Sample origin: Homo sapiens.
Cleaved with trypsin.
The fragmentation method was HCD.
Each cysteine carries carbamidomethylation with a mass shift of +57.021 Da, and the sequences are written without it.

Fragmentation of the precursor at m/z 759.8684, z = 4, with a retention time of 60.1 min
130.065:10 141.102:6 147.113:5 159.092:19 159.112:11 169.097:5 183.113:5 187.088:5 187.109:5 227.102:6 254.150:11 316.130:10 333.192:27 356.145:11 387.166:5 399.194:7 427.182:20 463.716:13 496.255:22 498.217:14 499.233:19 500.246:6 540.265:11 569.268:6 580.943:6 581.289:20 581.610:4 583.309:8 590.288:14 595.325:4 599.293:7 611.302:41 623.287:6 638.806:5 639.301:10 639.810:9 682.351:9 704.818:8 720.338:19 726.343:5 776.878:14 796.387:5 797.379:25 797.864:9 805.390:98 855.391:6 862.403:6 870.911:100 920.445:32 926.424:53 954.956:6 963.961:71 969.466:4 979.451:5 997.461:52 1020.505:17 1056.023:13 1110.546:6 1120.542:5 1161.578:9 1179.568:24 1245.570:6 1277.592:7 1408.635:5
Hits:
#1 APEEAIWEALSVMGLYDGREHSVYWK [likely, 65%]
#2 PAEEAIWEALSVMGLYDGREHSVYWK [unlikely, 30%]
Matched peaks (best match): 147.113 -> y1, 333.192 -> y2, 496.255 -> y3, 595.325 -> y4, 682.351 -> y5, 1161.578 -> y9, 581.289 -> y9^2, 638.806 -> y10^2, 720.338 -> y11^2, 776.878 -> y12^2, 805.390 -> y13^2, 870.911 -> y14^2, 580.943 -> y14^3, 920.445 -> y15^2, 963.961 -> y16^2, 1020.505 -> y17^2, 1056.023 -> y18^2, 1120.542 -> y19^2, 169.097 -> b2, 427.182 -> b4, 498.217 -> b5, 611.302 -> b6, 797.379 -> b7, 926.424 -> b8, 997.461 -> b9, 1110.546 -> b10, 796.387 -> y13-H2O^2, 862.403 -> y14-NH3^2, 954.956 -> y16-H2O^2, 979.451 -> b9-H2O, 1179.568 -> b11-H2O, 141.102 -> a2, 583.309 -> a6, 969.466 -> a9, 159.112 -> internal SV-CO, 187.109 -> internal SV, 227.102 -> internal PE, 316.130 -> internal WE, 356.145 -> internal PEE, 387.166 -> internal WEA, 540.265 -> internal PEEAI, 726.343 -> internal PEEAIW, 159.092 -> imm W